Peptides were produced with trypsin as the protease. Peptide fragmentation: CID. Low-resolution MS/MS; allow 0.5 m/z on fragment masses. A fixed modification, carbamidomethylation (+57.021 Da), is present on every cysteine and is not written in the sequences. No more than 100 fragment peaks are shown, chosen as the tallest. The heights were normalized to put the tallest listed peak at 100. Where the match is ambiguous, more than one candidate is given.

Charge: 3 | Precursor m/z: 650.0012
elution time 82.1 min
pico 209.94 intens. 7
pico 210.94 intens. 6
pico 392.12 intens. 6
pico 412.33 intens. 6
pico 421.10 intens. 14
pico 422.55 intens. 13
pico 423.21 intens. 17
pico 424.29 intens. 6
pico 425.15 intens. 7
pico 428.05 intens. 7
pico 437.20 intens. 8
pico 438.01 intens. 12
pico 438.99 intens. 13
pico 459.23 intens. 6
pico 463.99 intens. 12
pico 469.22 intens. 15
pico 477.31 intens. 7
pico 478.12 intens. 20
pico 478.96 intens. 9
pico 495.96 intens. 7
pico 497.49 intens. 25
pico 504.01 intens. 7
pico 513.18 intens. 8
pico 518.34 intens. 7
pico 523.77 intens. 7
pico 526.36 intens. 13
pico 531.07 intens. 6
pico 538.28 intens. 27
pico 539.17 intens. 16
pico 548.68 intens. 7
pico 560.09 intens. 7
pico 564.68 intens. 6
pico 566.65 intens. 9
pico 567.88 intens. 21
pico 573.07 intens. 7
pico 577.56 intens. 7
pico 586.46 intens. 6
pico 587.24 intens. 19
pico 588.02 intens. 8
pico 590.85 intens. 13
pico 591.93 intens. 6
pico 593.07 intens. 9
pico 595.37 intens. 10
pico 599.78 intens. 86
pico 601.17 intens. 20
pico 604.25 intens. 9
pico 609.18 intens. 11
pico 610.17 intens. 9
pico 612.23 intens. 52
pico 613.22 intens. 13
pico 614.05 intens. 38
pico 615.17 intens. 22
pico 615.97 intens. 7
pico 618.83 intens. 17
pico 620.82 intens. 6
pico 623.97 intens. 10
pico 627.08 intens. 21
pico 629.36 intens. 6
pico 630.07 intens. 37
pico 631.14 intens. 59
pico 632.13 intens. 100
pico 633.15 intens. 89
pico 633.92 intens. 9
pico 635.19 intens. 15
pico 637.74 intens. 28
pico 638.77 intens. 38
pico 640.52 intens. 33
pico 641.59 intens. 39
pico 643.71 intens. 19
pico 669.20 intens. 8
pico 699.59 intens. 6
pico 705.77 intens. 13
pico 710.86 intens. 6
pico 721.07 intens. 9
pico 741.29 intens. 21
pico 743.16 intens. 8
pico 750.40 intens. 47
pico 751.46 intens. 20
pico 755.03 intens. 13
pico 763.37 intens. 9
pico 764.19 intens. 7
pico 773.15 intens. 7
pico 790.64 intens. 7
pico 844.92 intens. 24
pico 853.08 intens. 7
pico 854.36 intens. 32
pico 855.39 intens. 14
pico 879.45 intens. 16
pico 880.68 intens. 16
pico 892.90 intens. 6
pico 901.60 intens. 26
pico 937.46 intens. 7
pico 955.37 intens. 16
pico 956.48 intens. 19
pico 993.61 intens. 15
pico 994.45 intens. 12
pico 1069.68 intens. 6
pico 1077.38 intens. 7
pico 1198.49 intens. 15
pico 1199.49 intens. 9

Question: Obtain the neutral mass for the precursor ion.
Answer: Applying (m/z − 1.00728) × 3 yields 1946.982 Da.

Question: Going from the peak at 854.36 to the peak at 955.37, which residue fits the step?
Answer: Observed 101.01, residue mass 101.05, matched to threonine (T).

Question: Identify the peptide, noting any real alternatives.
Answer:
* APDQTVELTNEVIDYLK (99%)

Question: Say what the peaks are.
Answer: 423.21 y3; 424.29 y3 13C; 469.22 b9-H2O²⁺; 478.12 b9²⁺; 497.49 y8²⁺; 513.18 b5; 526.36 b10-H2O²⁺; 538.28 y4; 590.85 b11-H2O²⁺; 599.78 b11²⁺; 604.25 y10²⁺; 612.23 b6; 613.22 b6 13C; 640.52 b12-H2O²⁺; 705.77 b13²⁺; 741.29 b7; 750.40 y6; 751.46 y6 13C; 763.37 b14²⁺; 844.92 b15²⁺; 854.36 b8; 855.39 b8 13C; 879.45 y7; 901.60 b16²⁺; 937.46 b9-H2O; 955.37 b9; 993.61 y8; 994.45 y8 13C; 1198.49 b11; 1199.49 b11 13C

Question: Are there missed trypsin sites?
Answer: None were missed.

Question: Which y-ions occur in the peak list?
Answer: y3, y4, y6, y7, y8 and y10.